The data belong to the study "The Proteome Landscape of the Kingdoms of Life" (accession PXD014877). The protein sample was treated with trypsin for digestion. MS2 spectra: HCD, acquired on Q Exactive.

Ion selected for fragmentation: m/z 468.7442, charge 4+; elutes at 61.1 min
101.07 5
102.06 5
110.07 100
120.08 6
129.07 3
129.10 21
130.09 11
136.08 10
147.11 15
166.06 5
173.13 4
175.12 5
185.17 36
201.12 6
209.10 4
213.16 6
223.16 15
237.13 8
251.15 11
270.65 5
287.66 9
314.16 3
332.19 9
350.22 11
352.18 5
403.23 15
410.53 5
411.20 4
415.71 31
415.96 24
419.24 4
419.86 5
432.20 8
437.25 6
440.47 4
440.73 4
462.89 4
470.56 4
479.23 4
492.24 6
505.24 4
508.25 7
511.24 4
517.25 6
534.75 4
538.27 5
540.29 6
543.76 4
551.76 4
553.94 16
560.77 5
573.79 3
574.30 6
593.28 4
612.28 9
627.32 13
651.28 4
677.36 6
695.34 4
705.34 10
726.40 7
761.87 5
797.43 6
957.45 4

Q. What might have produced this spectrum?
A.
  LVHISVHEC(+57.02)AVSHAGQK | confident, 99%

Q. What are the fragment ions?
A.
- 101.07: immonium Q
- 102.06: immonium E
- 110.07: immonium H
- 129.07: internal AG
- 129.10: y1-H2O
- 130.09: y1-NH3
- 147.11: y1
- 173.13: internal IS-CO
- 185.17: a2
- 201.12: internal IS
- 209.10: internal HA
- 213.16: b2
- 223.16: internal HI-CO
- 237.13: internal VH
- 251.15: internal HI
- 270.65: y5^2
- 314.16: y6^2
- 332.19: y3
- 350.22: b3
- 403.23: y4
- 415.71: y15^4
- 415.96: y15^4 isotope
- 437.25: internal VHIS
- 440.47: y16^4
- 440.73: y16^4 isotope
- 470.56: y13^3
- 479.23: y9^2
- 508.25: y14^3
- 534.75: y10-H2O^2
- 538.27: b9^2
- 540.29: y5
- 543.76: y10^2
- 553.94: y15^3
- 573.79: b10^2
- 612.28: y11^2
- 627.32: y6
- 705.34: y13^2
- 726.40: y7
- 761.87: y14^2
- 797.43: y8
- 957.45: y9